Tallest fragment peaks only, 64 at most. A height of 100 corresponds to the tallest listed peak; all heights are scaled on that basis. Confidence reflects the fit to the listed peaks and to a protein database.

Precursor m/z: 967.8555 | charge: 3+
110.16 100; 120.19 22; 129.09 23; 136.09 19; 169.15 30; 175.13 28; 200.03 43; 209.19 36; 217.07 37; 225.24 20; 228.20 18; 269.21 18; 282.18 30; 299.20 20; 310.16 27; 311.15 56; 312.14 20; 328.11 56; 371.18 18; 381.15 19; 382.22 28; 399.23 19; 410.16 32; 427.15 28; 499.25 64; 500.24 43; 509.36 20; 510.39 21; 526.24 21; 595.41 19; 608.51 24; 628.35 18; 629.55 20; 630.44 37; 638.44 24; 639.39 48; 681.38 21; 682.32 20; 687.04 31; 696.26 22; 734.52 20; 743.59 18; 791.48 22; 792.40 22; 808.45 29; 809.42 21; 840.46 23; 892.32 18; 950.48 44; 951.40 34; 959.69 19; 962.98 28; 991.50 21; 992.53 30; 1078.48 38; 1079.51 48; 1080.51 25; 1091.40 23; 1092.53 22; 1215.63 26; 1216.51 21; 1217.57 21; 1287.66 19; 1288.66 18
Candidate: QAQVVMHDQAPALIIAHSTVYEPVRK (0.90)
Modifications: none | Chemical formula: C129H209N37O37S | Calculated monoisotopic mass: 2900.5331 Da | Backbone bonds with an ion: 11 of 25 | Measured neutral mass: 2900.545 Da | Order not shown by the fragments: Q1-A2, M6-I15, T19-V20, P23-K26
Fragment assignments: 110.16 imm H | 136.09 imm Y | 200.03 b2+ | 310.16 b3-H2O+ | 328.11 b3+ | 410.16 b4-NH3+ | 427.15 b4+ | 499.25 y4+ | 526.24 b5+ | 628.35 y5+ | 791.48 y6+ | 808.45 b15++ | 892.32 b8-NH3+ | 991.50 y8+ | 1078.48 y9+ | 1091.40 b10-NH3+ | 1215.63 y10+ | 1216.51 y10+ isotope | 1287.66 y23++

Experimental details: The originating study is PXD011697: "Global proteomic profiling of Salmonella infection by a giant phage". The sample material stems from Salmonella phage SPN3US. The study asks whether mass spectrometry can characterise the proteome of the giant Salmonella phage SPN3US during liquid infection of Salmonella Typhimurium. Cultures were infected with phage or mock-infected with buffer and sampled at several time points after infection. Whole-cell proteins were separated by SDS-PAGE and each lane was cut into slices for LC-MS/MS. The sample: material: cells; medium: M9CA medium with glucose. For digestion, trypsin was used. Instrument: Orbitrap Fusion Lumos. Low-resolution MS/MS; allow 0.5 m/z on fragment masses.